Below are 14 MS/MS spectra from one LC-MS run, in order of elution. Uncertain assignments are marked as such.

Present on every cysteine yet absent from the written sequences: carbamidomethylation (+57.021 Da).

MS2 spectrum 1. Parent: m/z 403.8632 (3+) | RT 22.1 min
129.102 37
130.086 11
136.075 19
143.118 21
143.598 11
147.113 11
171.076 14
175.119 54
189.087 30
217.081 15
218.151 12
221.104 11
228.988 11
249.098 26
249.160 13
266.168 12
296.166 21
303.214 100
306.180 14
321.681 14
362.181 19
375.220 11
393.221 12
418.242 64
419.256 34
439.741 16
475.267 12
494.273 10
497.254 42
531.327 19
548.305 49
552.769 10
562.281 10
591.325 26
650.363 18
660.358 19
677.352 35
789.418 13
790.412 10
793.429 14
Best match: SEDEVEK[Methyl]GFR
Confidence in the match: 60%
Other contenders: SEDEVE[Methyl]KGFR (20%); none of these (20%)
Localization is not certain.
Neutral mass: 1208.568 Da
Assigned peaks under the best match: y1 175.119 | a2 189.087 | b2 217.081 | y3-NH3 362.181 | y6++ 375.220 | y7++ 439.741 | y8++ 497.254 | y9-H2O++ 552.769 | y5 650.363

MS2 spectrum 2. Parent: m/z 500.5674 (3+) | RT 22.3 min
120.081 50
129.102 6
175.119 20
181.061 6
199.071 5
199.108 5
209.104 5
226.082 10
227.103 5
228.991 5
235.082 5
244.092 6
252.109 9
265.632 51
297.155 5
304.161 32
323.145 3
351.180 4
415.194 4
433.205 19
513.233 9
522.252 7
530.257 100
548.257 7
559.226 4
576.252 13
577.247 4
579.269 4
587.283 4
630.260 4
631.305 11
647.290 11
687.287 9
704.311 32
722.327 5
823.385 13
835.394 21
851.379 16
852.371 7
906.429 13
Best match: none found
Neutral mass: 1498.680 Da

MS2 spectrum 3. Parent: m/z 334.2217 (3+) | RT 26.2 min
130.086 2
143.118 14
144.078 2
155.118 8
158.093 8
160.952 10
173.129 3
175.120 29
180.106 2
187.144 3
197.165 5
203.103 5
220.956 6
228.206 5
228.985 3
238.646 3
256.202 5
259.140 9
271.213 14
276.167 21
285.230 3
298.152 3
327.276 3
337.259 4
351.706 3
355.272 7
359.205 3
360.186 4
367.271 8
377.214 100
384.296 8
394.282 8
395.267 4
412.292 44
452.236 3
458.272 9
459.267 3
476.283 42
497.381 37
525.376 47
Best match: K[Methyl]LVGIVTTR
Confidence in the match: 90%
Other contenders: none in contention
Theoretical neutral mass: 999.6441 Da | Error: -0.8 ppm | Explained intensity: 81% | Neutral mass: 999.643 Da
Assigned peaks: y1-NH3 158.093 | y1 175.120 | y3-H2O++ 180.106 | int(TT) 203.103 | a2 228.206 | y4++ 238.646 | b2 256.202 | y2-NH3 259.140 | y2 276.167 | a3 327.276 | b3-H2O 337.259 | b3 355.272 | y3-H2O 359.205 | y3-NH3 360.186 | y3 377.214 | a4 384.296 | b4-H2O 394.282 | b4-NH3 395.267 | b4 412.292 | y4-H2O 458.272 | y4 476.283 | a5 497.381 | b5 525.376

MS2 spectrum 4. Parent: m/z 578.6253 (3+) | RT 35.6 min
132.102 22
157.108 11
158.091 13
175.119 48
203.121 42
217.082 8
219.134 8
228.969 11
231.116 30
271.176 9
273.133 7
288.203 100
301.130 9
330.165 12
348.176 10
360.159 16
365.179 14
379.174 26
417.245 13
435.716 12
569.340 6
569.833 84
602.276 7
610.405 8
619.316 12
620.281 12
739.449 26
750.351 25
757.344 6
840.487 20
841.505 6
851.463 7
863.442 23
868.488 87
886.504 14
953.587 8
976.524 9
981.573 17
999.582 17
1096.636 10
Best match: HYAFTHLIMTQGASR via the M+1 peak
Confidence in the match: 99%
Other contenders: none in contention
Theoretical neutral mass: 1731.8515 Da | Explained intensity: 27% | Neutral mass: 1732.854 Da (M+1 peak)
Assigned peaks: y1-H2O 157.108 | y1-NH3 158.091 | y1 175.119 | a2 273.133 | b2 301.130 | b6++ 379.174 | b7++ 435.716 | b5-H2O 602.276 | y6 619.316 | b5 620.281 | y7 750.351 | b6 757.344 | y8 863.442 | y9 976.524

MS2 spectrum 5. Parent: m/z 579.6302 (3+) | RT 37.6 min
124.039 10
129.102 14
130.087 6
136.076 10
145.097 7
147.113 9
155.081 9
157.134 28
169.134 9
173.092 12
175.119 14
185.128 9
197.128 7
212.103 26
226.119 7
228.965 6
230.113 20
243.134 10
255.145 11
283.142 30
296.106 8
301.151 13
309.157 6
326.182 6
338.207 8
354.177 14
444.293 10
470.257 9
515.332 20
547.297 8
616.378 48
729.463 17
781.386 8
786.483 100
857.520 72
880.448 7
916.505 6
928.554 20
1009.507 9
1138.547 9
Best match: GM[Oxidation]TVPVTLDVDTDTKK via the M+1 peak
Confidence in the match: 30%
Other contenders: none of these (70%)
Neutral mass: 1735.869 Da (M+1 peak)
Assigned peaks: y1-H2O 129.102 | y1-NH3 130.087 | y1 147.113 | y6++ 354.177

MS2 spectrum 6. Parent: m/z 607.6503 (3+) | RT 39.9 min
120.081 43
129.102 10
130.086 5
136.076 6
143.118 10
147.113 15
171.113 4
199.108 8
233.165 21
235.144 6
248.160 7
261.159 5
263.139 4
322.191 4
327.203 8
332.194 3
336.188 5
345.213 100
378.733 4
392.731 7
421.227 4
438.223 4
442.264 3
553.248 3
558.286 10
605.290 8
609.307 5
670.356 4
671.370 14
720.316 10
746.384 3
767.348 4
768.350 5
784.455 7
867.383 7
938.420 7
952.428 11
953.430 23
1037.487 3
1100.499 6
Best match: MFK[Methyl]HILVAFDGSENAK
Confidence in the match: 85%
Other contenders: none of these (15%)
Theoretical neutral mass: 1819.9291 Da | Error: -0.0 ppm | Explained intensity: 39% | Neutral mass: 1819.929 Da
Assigned peaks: Imm-F 120.081 | y1-H2O 129.102 | y1-NH3 130.086 | y1 147.113 | y3 332.194 | b5++ 336.188 | b6++ 392.731 | b3 421.227 | b7++ 442.264 | b4 558.286 | y6 605.290 | b5 671.370 | y7 720.316 | b6 784.455 | y8 867.383 | y9 938.420 | y10 1037.487

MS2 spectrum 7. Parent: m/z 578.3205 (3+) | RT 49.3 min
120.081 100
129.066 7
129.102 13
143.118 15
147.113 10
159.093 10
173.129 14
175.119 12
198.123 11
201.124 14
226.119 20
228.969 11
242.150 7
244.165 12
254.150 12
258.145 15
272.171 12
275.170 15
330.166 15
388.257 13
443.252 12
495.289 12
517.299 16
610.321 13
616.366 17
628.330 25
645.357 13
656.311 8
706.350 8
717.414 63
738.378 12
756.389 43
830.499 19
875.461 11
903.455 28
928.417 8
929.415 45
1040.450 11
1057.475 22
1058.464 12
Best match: EK[Methyl]LGADQFITVEIQK
Confidence in the match: 65%
Other contenders: E[Methyl]KLGADQFITVEIQK (20%)
Localization is not certain.
Neutral mass: 1731.940 Da
Assigned peaks under the best match: Imm-F 120.081 | int(GA) 129.066 | y1-H2O 129.102 | y1 147.113 | int(TV-CO) 173.129 | int(TV) 201.124 | int(IQ) 242.150 | a2 244.165 | b2-H2O 254.150 | y2-NH3 258.145 | y2 275.170 | int(TVE) 330.166 | y3 388.257 | int(ITVE) 443.252 | b5-H2O 495.289 | y4 517.299 | b6-H2O 610.321 | y5 616.366 | b6 628.330 | y6 717.414 | b7-H2O 738.378 | b7 756.389 | y7 830.499 | a8 875.461 | b8 903.455

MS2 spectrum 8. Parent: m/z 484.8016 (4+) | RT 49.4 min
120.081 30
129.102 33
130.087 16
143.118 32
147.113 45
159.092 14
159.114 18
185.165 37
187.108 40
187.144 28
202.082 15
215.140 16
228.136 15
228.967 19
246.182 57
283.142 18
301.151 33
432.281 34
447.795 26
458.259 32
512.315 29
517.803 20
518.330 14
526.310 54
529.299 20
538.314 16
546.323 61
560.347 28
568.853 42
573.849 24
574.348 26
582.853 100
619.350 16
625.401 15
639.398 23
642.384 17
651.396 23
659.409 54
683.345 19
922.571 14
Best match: LVK[Methyl]EKPNVELILNSVVK
Confidence in the match: 35%
Other contenders: LVKEK[Methyl]PNVELILNSVVK (35%); LVKE[Methyl]KPNVELILNSVVK (10%); none of these (20%)
Localization is not certain.
Neutral mass: 1935.177 Da
Assigned peaks under the best match: y1-H2O 129.102 | y1-NH3 130.087 | y1 147.113 | int(SV-CO) 159.114 | a2 185.165 | int(SV) 187.108 | int(NS) 202.082 | int(LN) 228.136 | y2 246.182 | int(NSV-H2O) 283.142 | int(NSV) 301.151 | y4 432.281 | b9-NH3++ 517.803 | b9++ 526.310 | y5-NH3 529.299 | y5 546.323 | b10-H2O++ 573.849 | b10-H2O++ isotope 574.348 | b10++ 582.853 | b11++ 639.398 | y6-NH3 642.384 | y6 659.409 | b8 922.571

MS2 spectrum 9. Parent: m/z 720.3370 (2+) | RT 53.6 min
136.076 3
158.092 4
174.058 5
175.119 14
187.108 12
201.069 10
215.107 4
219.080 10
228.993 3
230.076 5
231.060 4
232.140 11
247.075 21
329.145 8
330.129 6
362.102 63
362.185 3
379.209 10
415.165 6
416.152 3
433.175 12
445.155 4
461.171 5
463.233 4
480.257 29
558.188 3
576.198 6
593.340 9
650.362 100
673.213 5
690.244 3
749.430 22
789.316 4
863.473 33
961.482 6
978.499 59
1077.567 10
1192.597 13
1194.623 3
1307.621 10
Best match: MDDVDNVGITFGR via the M+1 peak
Confidence in the match: 99%
Other contenders: none in contention
Theoretical neutral mass: 1437.6558 Da | Explained intensity: 91% | Neutral mass: 1438.659 Da (M+1 peak)
Assigned peaks: y1-NH3 158.092 | y1 175.119 | a2 219.080 | int(DN) 230.076 | int(DD) 231.060 | y2 232.140 | b2 247.075 | int(VDN) 329.145 | int(DDV) 330.129 | b3 362.102 | y3-NH3 362.185 | y3 379.209 | a4 433.175 | int(DDVD) 445.155 | b4 461.171 | y4-NH3 463.233 | y4 480.257 | b5-H2O 558.188 | b5 576.198 | y5 593.340 | y6 650.362 | b6-NH3 673.213 | b6 690.244 | y7 749.430 | b7 789.316 | y8 863.473 | y9-NH3 961.482 | y9 978.499 | y10 1077.567 | y11 1192.597 | y12 1307.621

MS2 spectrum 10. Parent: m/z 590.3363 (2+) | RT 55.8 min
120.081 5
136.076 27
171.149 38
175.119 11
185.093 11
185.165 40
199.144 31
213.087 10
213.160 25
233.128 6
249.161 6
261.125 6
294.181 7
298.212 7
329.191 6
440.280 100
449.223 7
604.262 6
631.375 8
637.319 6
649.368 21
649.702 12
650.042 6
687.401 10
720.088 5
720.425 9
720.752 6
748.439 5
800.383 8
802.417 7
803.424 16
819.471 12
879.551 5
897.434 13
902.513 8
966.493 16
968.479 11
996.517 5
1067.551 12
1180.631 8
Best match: VLM[Oxidation]AVVEVFR via the M+1 peak
Confidence in the match: 99%
Other contenders: none in contention
Theoretical neutral mass: 1177.6529 Da | Explained intensity: 23% | Neutral mass: 1178.658 Da (M+1 peak)
Assigned peaks: Imm-F 120.081 | y1 175.119 | a2 185.165 | b2 213.160 | y5 649.368 | y6 748.439 | y7 819.471 | y8-CH4SO 902.513

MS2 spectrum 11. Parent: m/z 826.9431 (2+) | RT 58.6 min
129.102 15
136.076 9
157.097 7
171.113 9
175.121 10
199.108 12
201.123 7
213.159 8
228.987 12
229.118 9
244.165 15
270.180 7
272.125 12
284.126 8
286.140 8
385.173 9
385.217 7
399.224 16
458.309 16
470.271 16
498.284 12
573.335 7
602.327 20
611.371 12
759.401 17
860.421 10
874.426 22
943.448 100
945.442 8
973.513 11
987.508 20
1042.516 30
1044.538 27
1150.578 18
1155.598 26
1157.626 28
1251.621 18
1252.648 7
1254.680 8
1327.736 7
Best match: LGVEVLVPEN[Deamidated]GQEIR
Confidence in the match: 95%
Other contenders: none in contention
Theoretical neutral mass: 1651.8781 Da | Error: -3.9 ppm | Explained intensity: 49% | Neutral mass: 1651.872 Da
Assigned peaks: int(GV-CO) 129.102 | int(GV) 157.097 | b2 171.113 | y1 175.121 | int(VE-CO) 201.123 | int(VL) 213.159 | int(VE) 229.118 | b3 270.180 | int(GVE) 286.140 | b4 399.224 | b5 498.284 | y5 602.327 | b6 611.371 | y8 943.448 | y9 1042.516 | y10 1155.598 | y11 1254.680

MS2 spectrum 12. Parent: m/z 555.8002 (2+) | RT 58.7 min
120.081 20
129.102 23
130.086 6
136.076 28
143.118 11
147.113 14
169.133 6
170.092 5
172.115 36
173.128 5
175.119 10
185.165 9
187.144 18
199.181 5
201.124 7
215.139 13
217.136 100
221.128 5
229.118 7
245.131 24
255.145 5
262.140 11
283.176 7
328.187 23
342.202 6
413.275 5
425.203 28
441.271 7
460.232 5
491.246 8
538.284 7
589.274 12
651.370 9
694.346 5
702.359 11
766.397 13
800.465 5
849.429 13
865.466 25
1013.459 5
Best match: MIVDLIYDK via the M+1 peak
Confidence in the match: 99%
Other contenders: none in contention
Theoretical neutral mass: 1108.5838 Da | Explained intensity: 60% | Neutral mass: 1109.586 Da (M+1 peak)
Assigned peaks: y1-H2O 129.102 | y1-NH3 130.086 | Imm-Y 136.076 | y1 147.113 | int(DL-CO) 201.124 | a2 217.136 | int(DL) 229.118 | b2 245.131 | y2 262.140 | int(IVD) 328.187 | int(DLI) 342.202 | y3 425.203 | int(IVDL) 441.271 | y4 538.284 | y5 651.370 | y6 766.397 | y7 865.466

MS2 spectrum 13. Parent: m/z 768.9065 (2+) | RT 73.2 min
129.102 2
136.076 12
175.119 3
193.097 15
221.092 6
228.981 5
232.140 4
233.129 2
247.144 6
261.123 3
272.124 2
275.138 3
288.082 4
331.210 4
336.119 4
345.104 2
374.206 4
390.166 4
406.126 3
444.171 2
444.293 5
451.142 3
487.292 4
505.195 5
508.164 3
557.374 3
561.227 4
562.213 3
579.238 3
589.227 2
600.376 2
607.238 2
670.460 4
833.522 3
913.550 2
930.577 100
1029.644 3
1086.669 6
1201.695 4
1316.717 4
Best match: not identified
Neutral mass: 1535.798 Da

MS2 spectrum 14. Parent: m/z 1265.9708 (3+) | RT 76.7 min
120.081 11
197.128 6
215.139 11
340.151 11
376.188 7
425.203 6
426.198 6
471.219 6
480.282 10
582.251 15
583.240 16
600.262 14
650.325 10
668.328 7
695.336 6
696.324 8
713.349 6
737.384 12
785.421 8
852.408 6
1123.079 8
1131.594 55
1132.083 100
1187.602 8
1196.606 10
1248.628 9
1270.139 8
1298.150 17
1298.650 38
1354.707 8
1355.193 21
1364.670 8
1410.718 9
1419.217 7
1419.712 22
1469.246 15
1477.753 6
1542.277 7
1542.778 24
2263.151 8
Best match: EIDANGIFVEIGFEPPTEFAK[Methyl]INGLEVDEQGYIK
Confidence in the match: 25%
Other contenders: EIDANGIFVEIGFEPPTE[Methyl]FAKINGLEVDEQGYIK (10%); none of these (65%)
Localization is not certain.
Neutral mass: 3794.891 Da
Assigned peaks under the best match: Imm-F 120.081 | a2 215.139 | b3-H2O 340.151 | int(FVE) 376.188 | int(EPPT) 425.203 | y4 480.282 | b6-H2O 582.251 | b6-NH3 583.240 | b6 600.262 | b7-H2O 695.336 | b7-NH3 696.324 | b7 713.349 | y6 737.384 | y7 852.408 | y20-NH3++ 1123.079 | y20++ 1131.594 | y21-NH3++ 1187.602 | y23++ 1298.150 | y23++ isotope 1298.650 | y24++ 1354.707 | y12 1364.670 | y25-NH3++ 1410.718 | y25++ 1419.217 | y13 1477.753 | y27++ 1542.277 | y27++ isotope 1542.778

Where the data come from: The sample: organism: Metallosphaera javensis; material: whole cells; treatment: none (host monoculture). For digestion, trypsin was used. For these measurements the instrument was Orbitrap Exploris 480 and fragmentation was done by HCD.